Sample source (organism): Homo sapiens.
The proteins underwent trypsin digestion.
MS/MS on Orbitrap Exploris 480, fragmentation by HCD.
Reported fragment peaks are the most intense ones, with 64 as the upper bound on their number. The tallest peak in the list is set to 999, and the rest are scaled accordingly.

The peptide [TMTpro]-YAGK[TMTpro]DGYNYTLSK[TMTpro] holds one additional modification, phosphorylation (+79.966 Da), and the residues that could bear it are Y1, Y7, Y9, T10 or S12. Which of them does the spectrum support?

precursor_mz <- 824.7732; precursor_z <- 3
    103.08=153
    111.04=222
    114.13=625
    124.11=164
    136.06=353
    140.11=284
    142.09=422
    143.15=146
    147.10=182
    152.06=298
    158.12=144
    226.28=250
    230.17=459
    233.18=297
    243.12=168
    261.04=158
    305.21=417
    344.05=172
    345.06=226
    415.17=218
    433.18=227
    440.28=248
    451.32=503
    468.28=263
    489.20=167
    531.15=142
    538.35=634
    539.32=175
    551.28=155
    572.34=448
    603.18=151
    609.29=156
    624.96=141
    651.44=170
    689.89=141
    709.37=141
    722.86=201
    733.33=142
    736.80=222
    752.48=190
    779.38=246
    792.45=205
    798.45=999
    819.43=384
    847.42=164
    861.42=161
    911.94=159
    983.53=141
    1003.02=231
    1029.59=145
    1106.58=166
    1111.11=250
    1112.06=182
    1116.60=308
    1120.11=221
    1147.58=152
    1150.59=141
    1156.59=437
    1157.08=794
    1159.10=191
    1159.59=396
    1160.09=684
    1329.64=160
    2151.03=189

A fit to b8 2+ at 779.38 and y6 at 1029.59 is obtained with Y7 and not with Y9. Y7, not T10, is consistent with y4 at 752.48, b8 2+ at 779.38 and y6 at 1029.59. Supporting ion data: y2 at 538.35, y4 at 752.48 and b8 2+ at 779.38. Fit: Y7, not S12. So it is Y7: [TMTpro]-YAGK[TMTpro]DGY[Phospho]NYTLSK[TMTpro].

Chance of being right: 0.98
What each peak is:
305.21	cleaved tag
440.28	a1
451.32	y1
468.28	b1
538.35	y2
539.32	b2
572.34	b5 2+
651.44	y3
752.48	y4
779.38	b8 2+
1003.02	y12 2+
1029.59	y6
1329.64	y8